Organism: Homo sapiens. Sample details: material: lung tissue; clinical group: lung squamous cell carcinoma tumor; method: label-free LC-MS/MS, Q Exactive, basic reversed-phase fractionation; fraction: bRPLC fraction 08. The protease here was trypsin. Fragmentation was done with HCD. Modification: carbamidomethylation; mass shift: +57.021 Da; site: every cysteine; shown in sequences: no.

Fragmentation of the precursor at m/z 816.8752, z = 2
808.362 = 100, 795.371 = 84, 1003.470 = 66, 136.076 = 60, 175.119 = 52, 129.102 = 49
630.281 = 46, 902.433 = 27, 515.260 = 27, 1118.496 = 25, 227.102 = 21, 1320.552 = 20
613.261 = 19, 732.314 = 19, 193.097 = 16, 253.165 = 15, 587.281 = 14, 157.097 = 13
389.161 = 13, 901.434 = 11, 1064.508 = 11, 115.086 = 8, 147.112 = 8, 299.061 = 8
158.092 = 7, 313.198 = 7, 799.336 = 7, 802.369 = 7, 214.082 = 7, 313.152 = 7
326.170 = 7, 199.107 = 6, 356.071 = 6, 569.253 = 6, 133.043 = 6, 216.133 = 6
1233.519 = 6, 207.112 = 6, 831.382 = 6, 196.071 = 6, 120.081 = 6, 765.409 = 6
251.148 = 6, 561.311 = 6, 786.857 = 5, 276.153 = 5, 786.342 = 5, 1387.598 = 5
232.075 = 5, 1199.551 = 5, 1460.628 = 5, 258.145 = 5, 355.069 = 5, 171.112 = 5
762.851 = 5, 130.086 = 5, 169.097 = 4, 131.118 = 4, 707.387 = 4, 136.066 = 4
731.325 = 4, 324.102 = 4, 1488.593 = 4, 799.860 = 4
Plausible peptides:
* [Carbamyl]-LRSDDTAVYYCAR, probability 0.99
Error: -0.2 ppm
Share of listed intensity explained: 66%
Residues whose order the peaks leave open: Y10-C11
Ion assignments: 175.119 [y1], 569.253 [y4], 732.314 [y5], 831.382 [y6], 902.433 [y7], 1003.470 [y8], 1118.496 [y9], 1233.519 [y10], 1320.552 [y11], 157.097 [b1], 313.198 [b2], 515.260 [b4], 630.281 [b5], 731.325 [b6], 802.369 [b7], 901.434 [b8], 1064.508 [b9], 1387.598 [b11], 158.092 [y1-NH3], 389.161 [y3-NH3], 613.261 [b5-NH3], 129.102 [a1], 808.362 [prec-NH3++], 171.112 [int. AV], 232.075 [int. CA], 324.102 [int. YC], 133.043 [imm(C(cam))], 136.076 [imm(Y)]